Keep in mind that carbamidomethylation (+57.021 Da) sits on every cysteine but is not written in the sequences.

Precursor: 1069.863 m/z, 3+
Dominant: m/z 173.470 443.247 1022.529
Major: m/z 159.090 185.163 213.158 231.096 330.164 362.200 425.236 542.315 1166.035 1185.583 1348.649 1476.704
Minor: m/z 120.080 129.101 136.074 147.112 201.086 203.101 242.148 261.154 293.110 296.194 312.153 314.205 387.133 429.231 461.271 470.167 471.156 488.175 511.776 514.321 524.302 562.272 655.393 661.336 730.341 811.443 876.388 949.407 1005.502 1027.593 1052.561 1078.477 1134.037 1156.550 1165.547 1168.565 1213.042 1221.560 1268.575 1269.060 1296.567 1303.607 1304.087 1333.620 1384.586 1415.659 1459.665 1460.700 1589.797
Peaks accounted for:
  147.112 y1
  261.154 y2
  362.200 y3
  461.271 y4
  811.443 y7
  1022.529 y9
  511.776 y9++
  1185.583 y10
  1348.649 y11
  1476.704 y12
  1589.797 y13
  1213.042 y20++
  1333.620 y22++
  213.158 b2
  314.205 b3
  443.247 b4
  542.315 b5
  655.393 b6
  129.101 y1-H2O
  1005.502 y9-NH3
  1168.565 y10-NH3
  1459.665 y12-NH3
  730.341 y12-NH3++
  1268.575 y21-NH3++
  296.194 b3-H2O
  425.236 b4-H2O
  524.302 b5-H2O
  1415.659 b13-NH3
  185.163 a2
  514.321 a5
  203.101 internal TE-CO
  231.096 internal TE
  242.148 internal IQ
  312.153 internal VTE-H2O
  330.164 internal VTE
  429.231 internal VTEV
  562.272 internal PNNHV
  661.336 internal PNNHVV
  120.080 imm. F
  136.074 imm. Y
  159.090 imm. W
Leading candidate: LVTEVIQNGDDFTWIQYYPNNHVVTNK
How sure: 0.99
Modifications: none | Molecular formula: C146H215N37O45 | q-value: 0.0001 | Protein match: Gastrotropin-like protein (ROHU_003058, A0A498LG54) | Measured neutral mass: 3206.567 Da

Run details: Organism: Labeo rohita. Recorded for this sample: material: intestine tissue; treatment: vehicle (PBS injection); time: 48 hours post infection. Digested with trypsin. For these measurements the instrument was Orbitrap Fusion and fragmentation was done by HCD.